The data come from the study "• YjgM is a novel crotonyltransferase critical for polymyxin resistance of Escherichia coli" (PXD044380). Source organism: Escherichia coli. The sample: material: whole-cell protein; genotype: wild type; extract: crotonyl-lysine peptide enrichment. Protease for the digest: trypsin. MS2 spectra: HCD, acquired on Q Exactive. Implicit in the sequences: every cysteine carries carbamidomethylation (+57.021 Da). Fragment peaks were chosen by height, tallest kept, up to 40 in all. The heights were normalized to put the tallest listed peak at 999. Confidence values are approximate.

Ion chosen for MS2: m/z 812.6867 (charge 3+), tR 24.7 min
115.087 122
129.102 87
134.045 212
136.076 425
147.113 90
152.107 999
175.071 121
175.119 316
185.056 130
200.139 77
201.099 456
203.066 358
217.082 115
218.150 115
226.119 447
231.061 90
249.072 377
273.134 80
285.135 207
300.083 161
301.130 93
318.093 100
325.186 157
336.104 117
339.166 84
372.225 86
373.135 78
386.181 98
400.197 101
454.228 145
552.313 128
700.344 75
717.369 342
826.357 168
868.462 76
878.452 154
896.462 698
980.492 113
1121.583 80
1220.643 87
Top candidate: FHTLSGGK(cr)PQVEGAEDYTDSDD [fairly high]
Molecular formula: C104H150N26O42 | Calculated monoisotopic mass: 2435.0401 Da | Error: -0.7 ppm | Bonds covered: 9 of 21 | From protein: Macrodomain Ori protein (maoP, P0ADN4) | Position in protein: 91-112 | Precursor neutral mass: 2435.038 Da | Residues the ladder does not order: F1-H2, L4-G7, P9-Q10, E12-D19
Explained peaks:
y1 134.05
immonium Y 136.08
y2-H2O 231.06
y2 249.07
b2 285.14
y3-H2O 318.09
int. PQV 325.19
y3 336.10
int. GAED 373.14
b3 386.18
int. PQVE 454.23
b7 700.34
a8 868.46
b8-H2O 878.45
b8 896.46
b10 1121.58
b11 1220.64